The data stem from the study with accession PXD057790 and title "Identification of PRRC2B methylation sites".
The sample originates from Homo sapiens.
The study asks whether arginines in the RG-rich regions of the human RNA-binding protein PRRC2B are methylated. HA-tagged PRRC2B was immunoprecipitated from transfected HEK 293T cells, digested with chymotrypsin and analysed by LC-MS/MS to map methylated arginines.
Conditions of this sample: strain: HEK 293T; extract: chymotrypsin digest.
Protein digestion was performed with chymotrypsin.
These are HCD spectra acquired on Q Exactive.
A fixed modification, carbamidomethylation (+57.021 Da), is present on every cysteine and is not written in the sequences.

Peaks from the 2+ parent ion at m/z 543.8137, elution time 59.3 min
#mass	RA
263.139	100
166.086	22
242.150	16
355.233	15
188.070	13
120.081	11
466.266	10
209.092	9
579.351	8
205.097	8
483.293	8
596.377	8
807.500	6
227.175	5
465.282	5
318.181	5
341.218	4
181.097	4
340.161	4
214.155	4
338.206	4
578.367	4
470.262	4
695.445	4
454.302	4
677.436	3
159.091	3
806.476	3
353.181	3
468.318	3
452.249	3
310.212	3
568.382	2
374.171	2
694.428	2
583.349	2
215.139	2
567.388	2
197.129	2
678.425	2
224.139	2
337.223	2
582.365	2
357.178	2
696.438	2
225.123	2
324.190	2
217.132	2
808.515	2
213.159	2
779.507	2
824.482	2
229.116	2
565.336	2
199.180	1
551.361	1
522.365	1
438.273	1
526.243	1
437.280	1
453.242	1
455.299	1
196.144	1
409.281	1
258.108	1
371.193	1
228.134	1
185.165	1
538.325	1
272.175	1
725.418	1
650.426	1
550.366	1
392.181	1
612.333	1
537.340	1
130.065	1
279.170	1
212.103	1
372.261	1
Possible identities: {"QLLQLVEPF": 0.99}
Modified residues: none
Molecular formula: C52H83N11O14
Monoisotopic mass: 1085.6121 Da
Share of listed intensity explained: 70%
Bonds covered: 7 of 8
Organism: Homo sapiens
Fragment annotation: 166.086 [y1], 263.139 [y2], 392.181 [y3], 242.150 [b2], 355.233 [b3], 483.293 [b4], 596.377 [b5], 695.445 [b6], 824.482 [b7], 374.171 [y3-H2O], 224.139 [b2-H2O], 225.123 [b2-NH3], 337.223 [b3-H2O], 338.206 [b3-NH3], 465.282 [b4-H2O], 466.266 [b4-NH3], 578.367 [b5-H2O], 579.351 [b5-NH3], 677.436 [b6-H2O], 806.476 [b7-H2O], 214.155 [a2], 455.299 [a4], 568.382 [a5], 185.165 [internal LV-CO], 199.180 [internal LL-CO], 213.159 [internal LV], 227.175 [internal LL], 229.116 [internal VE], 341.218 [internal QLV], 454.302 [internal LQLV], 468.318 [internal LLQL], 470.262 [internal QLVE], 120.081 [F immonium]